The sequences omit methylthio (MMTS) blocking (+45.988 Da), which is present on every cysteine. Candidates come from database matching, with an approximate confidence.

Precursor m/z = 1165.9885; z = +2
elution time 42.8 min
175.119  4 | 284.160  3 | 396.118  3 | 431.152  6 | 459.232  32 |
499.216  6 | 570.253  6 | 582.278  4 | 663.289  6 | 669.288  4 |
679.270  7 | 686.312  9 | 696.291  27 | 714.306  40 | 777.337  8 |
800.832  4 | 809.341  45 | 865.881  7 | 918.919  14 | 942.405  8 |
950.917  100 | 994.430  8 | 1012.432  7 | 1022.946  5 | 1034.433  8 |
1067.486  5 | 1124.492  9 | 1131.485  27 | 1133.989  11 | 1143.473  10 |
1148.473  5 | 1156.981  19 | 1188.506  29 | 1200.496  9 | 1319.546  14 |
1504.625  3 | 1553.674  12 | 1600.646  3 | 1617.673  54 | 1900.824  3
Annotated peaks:
- 175.12: y(1)+
- 459.23: y(4)+
- 663.29: y(6)+
- 777.34: y(7)+
- 1034.43: y(10)+
- 1131.49: y(11)+
- 1188.51: y(12)+
- 1319.55: y(13)+
- 1504.63: y(15)+
- 1617.67: y(16)+
- 809.34: y(16)++
- 865.88: y(17)++
- 1900.82: y(19)+
- 950.92: y(19)++
- 994.43: y(20)++
- 1022.95: y(21)++
- 431.15: b(5)+
- 714.31: b(8)+
- 1012.43: b(11)+
- 1143.47: b(12)+
- 1200.50: b(13)+
- 1067.49: y(11)-CH4SO+
- 1553.67: y(16)-CH4SO+
- 1600.65: y(16)-NH3+
- 800.83: y(16)-NH3++
- 918.92: y(19)-CH4SO++
- 942.41: y(19)-NH3++
- 696.29: b(8)-H2O+
- 686.31: a(8)+
- 1133.99: precursor-CH4SO++
- 1156.98: precursor-H2O++
- 284.16: internal P[Oxidation]GL
Peptide matches:
  GNDGSP[Oxidation]GLP[Oxidation]GQMGPP[Oxidation]GSNGM[Oxidation]P[Oxidation]GNR (75%)
  something unlisted (25%)

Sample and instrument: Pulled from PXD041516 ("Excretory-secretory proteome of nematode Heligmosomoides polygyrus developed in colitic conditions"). Sample source (organism): Heligmosomoides polygyrus bakeri. Recorded for this sample: material: excretory-secretory products; time: L4 stage (6 days post infection). Digestion: trypsin. Source instrument: LTQ Orbitrap Elite.